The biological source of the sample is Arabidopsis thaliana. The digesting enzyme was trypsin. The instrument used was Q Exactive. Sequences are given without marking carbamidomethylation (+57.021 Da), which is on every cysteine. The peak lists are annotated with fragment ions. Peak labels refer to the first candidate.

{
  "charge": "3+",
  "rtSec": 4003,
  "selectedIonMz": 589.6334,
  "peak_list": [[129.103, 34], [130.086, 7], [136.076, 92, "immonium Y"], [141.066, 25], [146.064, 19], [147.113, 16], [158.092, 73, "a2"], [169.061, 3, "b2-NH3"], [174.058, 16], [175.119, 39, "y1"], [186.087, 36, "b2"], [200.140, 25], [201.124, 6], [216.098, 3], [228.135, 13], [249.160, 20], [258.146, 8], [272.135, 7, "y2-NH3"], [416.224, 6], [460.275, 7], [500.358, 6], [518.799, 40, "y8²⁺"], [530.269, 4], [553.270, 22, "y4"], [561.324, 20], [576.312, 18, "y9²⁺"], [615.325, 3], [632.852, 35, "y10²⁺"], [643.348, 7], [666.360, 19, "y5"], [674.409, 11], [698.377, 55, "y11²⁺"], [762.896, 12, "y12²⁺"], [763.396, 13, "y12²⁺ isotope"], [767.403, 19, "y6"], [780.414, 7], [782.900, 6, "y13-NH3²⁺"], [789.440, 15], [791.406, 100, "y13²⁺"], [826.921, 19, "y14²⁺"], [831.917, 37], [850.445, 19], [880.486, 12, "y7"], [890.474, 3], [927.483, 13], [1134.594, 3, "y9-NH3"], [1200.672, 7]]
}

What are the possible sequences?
{"NAGEMLDRLTLTYNR": "high"}